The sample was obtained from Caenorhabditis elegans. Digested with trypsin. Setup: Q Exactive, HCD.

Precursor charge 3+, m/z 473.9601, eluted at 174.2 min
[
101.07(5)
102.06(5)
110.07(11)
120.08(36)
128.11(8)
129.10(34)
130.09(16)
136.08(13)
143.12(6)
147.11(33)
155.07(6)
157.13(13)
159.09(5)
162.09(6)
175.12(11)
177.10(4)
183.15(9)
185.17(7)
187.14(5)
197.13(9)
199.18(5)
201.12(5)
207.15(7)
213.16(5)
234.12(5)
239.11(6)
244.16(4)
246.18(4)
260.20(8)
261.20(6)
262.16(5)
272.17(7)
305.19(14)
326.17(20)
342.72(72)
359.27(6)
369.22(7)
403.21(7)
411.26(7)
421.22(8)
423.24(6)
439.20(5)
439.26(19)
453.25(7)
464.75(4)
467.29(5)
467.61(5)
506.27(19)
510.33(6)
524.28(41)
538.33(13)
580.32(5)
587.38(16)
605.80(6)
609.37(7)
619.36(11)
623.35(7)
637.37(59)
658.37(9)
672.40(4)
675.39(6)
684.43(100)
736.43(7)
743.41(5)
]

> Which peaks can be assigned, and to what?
{"110.07": "immonium H", "129.10": "y1-H2O", "130.09": "y1-NH3", "147.11": "y1", "185.17": "int(IV-CO)", "187.14": "a2", "197.13": "b2-H2O", "213.16": "int(IV)", "239.11": "int(TH)", "246.18": "y2", "326.17": "int(PLD)", "342.72": "y6 2+", "359.27": "y3", "423.24": "int(HTAI)", "439.26": "int(PLDL)", "453.25": "b4", "506.27": "b5-H2O", "524.28": "b5", "538.33": "int(PLDLV)", "587.38": "y5", "609.37": "a6", "619.36": "b6-H2O", "637.37": "b6", "684.43": "y6", "736.43": "b7"}

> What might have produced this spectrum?
ITHTAIVPLDLVK, 99%

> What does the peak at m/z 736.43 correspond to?
The peak at m/z 736.43 is the ion b7, which here means the first 7 residues (ITHTAIV), charge 1+.

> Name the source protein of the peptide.
Phosphate carrier protein, mitochondrial (F01G4.6, P40614), residues 56 to 68; the same sequence is also encoded elsewhere (other genes: 1).

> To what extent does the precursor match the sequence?
m/z calculated: 473.9572. Resulting error: +6.2 ppm.